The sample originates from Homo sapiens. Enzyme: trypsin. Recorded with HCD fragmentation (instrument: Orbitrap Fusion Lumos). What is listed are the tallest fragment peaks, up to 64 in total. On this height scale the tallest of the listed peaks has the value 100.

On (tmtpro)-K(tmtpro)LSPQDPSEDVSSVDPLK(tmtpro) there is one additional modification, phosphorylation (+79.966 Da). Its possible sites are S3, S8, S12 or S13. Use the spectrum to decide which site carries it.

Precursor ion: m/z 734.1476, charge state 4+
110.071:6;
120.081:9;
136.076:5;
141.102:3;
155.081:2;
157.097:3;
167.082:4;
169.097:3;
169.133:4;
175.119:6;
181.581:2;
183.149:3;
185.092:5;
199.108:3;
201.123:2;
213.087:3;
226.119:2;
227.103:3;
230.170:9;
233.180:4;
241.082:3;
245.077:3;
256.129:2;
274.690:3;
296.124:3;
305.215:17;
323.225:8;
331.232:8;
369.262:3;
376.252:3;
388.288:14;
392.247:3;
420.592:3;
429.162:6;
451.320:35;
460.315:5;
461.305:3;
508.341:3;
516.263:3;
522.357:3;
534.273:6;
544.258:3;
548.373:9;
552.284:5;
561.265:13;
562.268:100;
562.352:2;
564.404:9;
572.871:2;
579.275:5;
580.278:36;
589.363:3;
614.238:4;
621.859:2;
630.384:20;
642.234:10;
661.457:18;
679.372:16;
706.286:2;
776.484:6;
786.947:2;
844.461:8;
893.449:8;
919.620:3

Checked against b5++ at 621.859 and b6++ at 679.372: S3 fits, no fit for S8. For b5++ at 621.859, b6++ at 679.372 and b10++ at 893.449, S3 gives a match and placement on S12 gives none. For b5++ at 621.859, b6++ at 679.372 and b10++ at 893.449, S3 gives a match and placement on S13 gives none. With the modification at S3, the peptide reads (tmtpro)-K(tmtpro)LS(ph)PQDPSEDVSSVDPLK(tmtpro).

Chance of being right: 0.99
Peak annotations:
451.320 → y1
630.384 → b6-H3PO4++
661.457 → y3
305.215 → cleaved tag
679.372 → b6++
564.404 → y2
893.449 → b10++
844.461 → b10-H3PO4++
331.232 → y3++
429.162 → internal-DPSE
776.484 → y4
460.315 → b3-H3PO4++
369.262 → b1++
919.620 → b3-H3PO4
572.871 → b5-H3PO4++
786.947 → b9-H3PO4++
621.859 → b5++